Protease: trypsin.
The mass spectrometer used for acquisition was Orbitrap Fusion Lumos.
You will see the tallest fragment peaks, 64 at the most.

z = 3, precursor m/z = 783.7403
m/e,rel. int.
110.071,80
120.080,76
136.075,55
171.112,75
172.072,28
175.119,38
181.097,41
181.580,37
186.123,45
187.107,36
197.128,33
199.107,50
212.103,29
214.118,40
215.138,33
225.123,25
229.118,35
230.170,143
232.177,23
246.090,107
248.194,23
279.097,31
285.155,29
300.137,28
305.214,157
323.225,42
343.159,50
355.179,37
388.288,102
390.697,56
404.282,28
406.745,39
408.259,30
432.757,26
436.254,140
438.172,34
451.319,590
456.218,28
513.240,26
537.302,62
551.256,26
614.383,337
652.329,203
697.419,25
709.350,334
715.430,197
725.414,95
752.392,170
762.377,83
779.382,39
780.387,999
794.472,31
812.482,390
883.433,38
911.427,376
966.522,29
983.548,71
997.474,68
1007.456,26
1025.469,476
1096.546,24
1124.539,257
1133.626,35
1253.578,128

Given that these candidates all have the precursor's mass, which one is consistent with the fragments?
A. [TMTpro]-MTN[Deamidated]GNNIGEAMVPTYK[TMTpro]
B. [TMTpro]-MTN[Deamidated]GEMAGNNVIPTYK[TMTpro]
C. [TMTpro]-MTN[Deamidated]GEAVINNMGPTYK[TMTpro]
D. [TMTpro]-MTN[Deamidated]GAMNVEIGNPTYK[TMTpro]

D, namely [TMTpro]-MTN[Deamidated]GAMNVEIGNPTYK[TMTpro].

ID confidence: 99%
Labelled peaks: imm. Y at 136.075, internal-IG at 171.112, internal-GN at 172.072, internal-PT-H2O at 181.097, internal-NV-CO at 186.123, internal-PT at 199.107, internal-NP at 212.103, internal-NV at 214.118, internal-VE at 229.118, internal-MN at 246.090, internal-IGN at 285.155, whole tag at 305.214, internal-NVE at 343.159, y(4)++ at 406.745, a(1)+ at 408.259, b(1)+ at 436.254, y(1)+ at 451.319, b(2)+ at 537.302, y(2)+ at 614.383, b(3)+ at 652.329, y(3)-H2O+ at 697.419, b(4)+ at 709.350, y(3)+ at 715.430, a(5)+ at 752.392, b(5)-H2O+ at 762.377, b(5)+ at 780.387, y(4)-H2O+ at 794.472, y(4)+ at 812.482, a(6)+ at 883.433, b(6)+ at 911.427, y(6)-NH3+ at 966.522, y(6)+ at 983.548, a(7)+ at 997.474, b(7)-H2O+ at 1007.456, b(7)+ at 1025.469, a(8)+ at 1096.546, b(8)+ at 1124.539, b(9)+ at 1253.578